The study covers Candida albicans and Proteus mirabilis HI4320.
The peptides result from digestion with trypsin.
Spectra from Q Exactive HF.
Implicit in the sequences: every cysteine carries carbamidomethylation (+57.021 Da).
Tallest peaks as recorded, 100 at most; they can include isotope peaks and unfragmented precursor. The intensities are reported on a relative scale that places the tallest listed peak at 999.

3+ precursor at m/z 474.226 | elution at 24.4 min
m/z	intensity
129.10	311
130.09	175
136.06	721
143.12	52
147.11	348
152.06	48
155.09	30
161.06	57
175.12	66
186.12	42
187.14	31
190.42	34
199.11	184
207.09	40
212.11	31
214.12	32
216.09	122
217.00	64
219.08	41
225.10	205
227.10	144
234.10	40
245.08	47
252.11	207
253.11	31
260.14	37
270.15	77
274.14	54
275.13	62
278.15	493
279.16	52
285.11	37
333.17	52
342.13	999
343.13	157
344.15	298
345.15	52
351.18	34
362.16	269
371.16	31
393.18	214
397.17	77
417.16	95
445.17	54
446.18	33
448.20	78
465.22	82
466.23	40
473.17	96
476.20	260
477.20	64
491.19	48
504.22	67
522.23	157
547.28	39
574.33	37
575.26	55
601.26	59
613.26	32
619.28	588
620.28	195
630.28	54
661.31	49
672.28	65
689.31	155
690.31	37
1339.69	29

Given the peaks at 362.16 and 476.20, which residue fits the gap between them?
The observed gap, 114.04, agrees with the residue mass of asparagine (N), 114.04.

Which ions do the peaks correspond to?
y1 +K = 147.11 | y2 +M = 278.15 | y3 +D = 393.18 | y4 +E = 522.23 | y5 +P = 619.28 | b2 +SH = 225.10 | b3 +H = 362.16 | b4 +N = 476.20 | b5 +V = 575.26 | b7 +GG = 689.31 | y1-H2O = 129.10 | y1-NH3 = 130.09 | y2-H2O = 260.14 | y4-H2O = 504.22 | y5-H2O = 601.26 | b2-H2O = 207.09 | b3-H2O = 344.15 | b7-NH3 = 672.28 | a7 = 661.31 | int NV-CO = 186.12 | int PE-CO = 199.11 | int NV = 214.12 | int PE = 227.10 | int ED = 245.08 | int HN = 252.11 | int HH = 275.13 | int PED = 342.13 | int HNV = 351.18 | int PEDM = 473.17 | int HN 13C = 253.11 | y2 13C = 279.16 | int PED 13C = 343.13 | b3-H2O 13C = 345.15 | y5 13C = 620.28

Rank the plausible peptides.
SHHNVGGLPEDMK, 99%

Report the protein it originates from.
GMP synthase [glutamine-hydrolyzing] (guaA, B4EY59, Proteus mirabilis), residues 357 to 369.

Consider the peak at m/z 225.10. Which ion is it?
The ion observed at m/z 225.10 is b2. It represents the first 2 residues (SH), charge 1+.

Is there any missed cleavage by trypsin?
Missed sites: 0.